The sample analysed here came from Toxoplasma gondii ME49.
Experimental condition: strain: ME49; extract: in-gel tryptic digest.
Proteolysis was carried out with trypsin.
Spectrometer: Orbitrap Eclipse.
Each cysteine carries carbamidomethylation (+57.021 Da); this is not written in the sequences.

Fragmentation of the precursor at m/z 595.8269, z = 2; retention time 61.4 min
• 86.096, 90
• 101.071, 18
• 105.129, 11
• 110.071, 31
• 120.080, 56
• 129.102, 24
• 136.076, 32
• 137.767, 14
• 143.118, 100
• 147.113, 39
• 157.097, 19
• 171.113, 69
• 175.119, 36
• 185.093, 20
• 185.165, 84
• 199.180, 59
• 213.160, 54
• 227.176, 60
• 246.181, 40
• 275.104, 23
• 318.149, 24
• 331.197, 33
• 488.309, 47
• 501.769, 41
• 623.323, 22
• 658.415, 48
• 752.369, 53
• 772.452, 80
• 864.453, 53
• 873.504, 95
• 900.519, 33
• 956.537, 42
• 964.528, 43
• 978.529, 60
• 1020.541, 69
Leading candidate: AVM(ox)TNGLLEVK (99%)
Mods: oxidation on M3
Elemental formula: C51H91N13O17S
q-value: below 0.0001
Neutral mass: 1189.639 Da
Order not shown by the fragments: A1-V2, G6-L7, L8-E9
Annotated peaks: 86.096 -> L/I immonium; 129.102 -> y1-H2O; 143.118 -> a2; 147.113 -> y1; 171.113 -> b2; 199.180 -> internal LL-CO; 227.176 -> internal LL; 246.181 -> y2; 318.149 -> b3; 488.309 -> y4; 501.769 -> y9-H2O++; 658.415 -> y6; 772.452 -> y7; 873.504 -> y8; 956.537 -> y9-CH4SO; 1020.541 -> y9